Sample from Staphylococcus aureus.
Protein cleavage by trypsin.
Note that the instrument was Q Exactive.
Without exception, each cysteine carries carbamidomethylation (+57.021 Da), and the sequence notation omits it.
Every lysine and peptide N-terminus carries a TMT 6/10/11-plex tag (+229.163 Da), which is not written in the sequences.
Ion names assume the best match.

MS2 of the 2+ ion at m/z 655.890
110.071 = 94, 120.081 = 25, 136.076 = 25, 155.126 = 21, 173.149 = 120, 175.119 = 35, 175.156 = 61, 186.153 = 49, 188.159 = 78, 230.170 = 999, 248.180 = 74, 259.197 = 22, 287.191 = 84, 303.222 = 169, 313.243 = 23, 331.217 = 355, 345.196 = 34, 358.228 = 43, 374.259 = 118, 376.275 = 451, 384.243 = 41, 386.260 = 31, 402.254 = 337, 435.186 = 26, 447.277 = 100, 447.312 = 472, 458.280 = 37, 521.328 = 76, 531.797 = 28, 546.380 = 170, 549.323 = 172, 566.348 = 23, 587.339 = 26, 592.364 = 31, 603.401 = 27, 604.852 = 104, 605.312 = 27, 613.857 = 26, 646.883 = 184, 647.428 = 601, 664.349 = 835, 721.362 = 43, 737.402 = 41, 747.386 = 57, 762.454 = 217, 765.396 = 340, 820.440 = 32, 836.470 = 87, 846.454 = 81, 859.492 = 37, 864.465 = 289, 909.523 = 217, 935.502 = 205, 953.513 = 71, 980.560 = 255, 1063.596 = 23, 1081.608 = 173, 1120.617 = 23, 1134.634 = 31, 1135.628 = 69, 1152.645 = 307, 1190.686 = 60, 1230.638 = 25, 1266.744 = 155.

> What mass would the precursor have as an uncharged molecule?
Neutral mass = 2 × (m/z − 1.00728) = 1309.765 Da.

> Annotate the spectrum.
y1	376.275
y2	447.312
y3	546.380
y4	647.428
y5	762.454
y6	909.523
y7	980.560
b1	331.217
b2	402.254
b3	549.323
b4	664.349
b5	765.396
b6	864.465
b7	935.502
b2-H2O	384.243
b5-H2O	747.386
b6-H2O	846.454
a1	303.222
a2	374.259
a3	521.328
a5	737.402
a6	836.470
precursor-H2O 2+	646.883
internal AFDT	435.186
imm(F)	120.081
whole tag	230.170

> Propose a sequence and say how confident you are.
TAFDTVAK
ID confidence: near certain

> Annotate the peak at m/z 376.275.
m/z 376.275 is due to y1, that is, the last residue (K), charge 1+.

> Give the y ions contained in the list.
y1, y2, y3, y4, y5, y6 and y7.

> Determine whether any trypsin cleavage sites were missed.
No missed sites.